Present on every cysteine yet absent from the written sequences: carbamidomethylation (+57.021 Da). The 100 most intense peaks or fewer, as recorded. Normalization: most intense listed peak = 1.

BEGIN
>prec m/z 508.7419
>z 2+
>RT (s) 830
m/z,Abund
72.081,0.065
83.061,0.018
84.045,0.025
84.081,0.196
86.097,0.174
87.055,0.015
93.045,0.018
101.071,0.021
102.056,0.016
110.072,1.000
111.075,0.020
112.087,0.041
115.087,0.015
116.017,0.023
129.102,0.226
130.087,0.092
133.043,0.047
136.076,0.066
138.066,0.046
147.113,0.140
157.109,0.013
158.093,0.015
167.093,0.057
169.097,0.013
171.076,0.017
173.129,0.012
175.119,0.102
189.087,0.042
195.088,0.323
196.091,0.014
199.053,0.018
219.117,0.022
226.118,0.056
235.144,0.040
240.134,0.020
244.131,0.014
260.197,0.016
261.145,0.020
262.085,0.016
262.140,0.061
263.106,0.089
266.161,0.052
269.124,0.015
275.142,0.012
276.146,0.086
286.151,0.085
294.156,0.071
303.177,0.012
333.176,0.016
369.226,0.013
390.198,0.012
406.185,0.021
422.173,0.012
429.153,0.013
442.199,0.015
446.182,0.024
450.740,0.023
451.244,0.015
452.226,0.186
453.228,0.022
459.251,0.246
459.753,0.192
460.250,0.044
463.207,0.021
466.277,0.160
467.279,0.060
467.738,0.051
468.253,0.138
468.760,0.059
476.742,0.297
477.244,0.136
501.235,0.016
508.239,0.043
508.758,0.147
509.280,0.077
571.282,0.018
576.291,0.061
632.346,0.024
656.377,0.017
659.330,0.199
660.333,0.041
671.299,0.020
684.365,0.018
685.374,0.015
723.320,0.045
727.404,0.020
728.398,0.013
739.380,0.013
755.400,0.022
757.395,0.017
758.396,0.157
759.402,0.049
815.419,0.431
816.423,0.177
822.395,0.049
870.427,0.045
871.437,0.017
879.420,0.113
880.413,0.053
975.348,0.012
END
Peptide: HGVM(ox)LCQR
Assignment confidence: high, 99%
Mods: oxidation on M4; Calculated mass: 1015.4692 Da; Mass error: +0.1 ppm; Bonds covered: 7 of 7; Protein's organism: Mytilus edulis; Precursor neutral mass: 1015.469 Da
Identified fragments: 110.07 Imm-H; 815.42 y7-CH4SO; 195.09 b2; 476.74 prec-CH4SO++; 659.33 y5-CH4SO; 816.42 y7-CH4SO 13C; 86.10 Imm-L/I; 758.40 y6-CH4SO; 477.24 prec-CH4SO++ 13C; 879.42 y7; 175.12 y1; 276.15 b3-H2O; 286.15 y2-NH3; 294.16 b3; 72.08 Imm-V; 576.29 y4; 167.09 a2; 266.16 a3; 759.40 y6-CH4SO 13C; 822.40 y6; 133.04 Imm-C(cam); 723.32 y5; 112.09 Imm-R-NH3; 660.33 y5-CH4SO 13C; 84.05 Imm-Q-NH3; 446.18 y3-NH3; 101.07 Imm-Q; 463.21 y3; 111.08 Imm-H 13C; 158.09 y1-NH3; 196.09 b2 13C; 157.11 y1-H2O; 303.18 y2
Another precursor seems to contribute: RPETSLADK, charge 2, m/z 508.77; its peaks: 147.11 y1; 262.14 y2; 333.18 y3; 571.28 b5; 684.37 b6; 755.40 b7; 870.43 b8

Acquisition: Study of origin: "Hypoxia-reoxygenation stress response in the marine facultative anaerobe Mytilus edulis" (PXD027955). Species of origin: Mytilus edulis. Conditions of this sample: material: digestive gland mitochondria; extract: phosphoprotein enrichment; treatment: normoxic control. Digestion enzyme: trypsin. Instrument | Q Exactive.